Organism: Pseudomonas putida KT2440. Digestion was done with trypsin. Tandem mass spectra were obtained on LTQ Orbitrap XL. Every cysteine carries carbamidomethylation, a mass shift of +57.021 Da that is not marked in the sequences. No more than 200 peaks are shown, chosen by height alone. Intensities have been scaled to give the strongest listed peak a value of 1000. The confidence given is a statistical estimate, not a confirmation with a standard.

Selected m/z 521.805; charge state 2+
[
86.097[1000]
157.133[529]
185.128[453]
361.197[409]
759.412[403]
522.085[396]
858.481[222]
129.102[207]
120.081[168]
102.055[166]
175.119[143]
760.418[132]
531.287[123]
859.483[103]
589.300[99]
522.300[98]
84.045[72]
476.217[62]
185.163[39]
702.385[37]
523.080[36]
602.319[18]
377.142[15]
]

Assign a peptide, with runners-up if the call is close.
ALVGLLDWR, almost certain

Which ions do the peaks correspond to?
175.119 -> y1+ | 361.197 -> y2+ | 702.385 -> y5+ | 759.412 -> y6+ | 858.481 -> y7+ | 185.128 -> b2+ | 157.133 -> a2+ | 86.097 -> imm L/I | 760.418 -> y6+ M+1 | 859.483 -> y7+ M+1

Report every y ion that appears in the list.
y1, y2, y5, y6 and y7.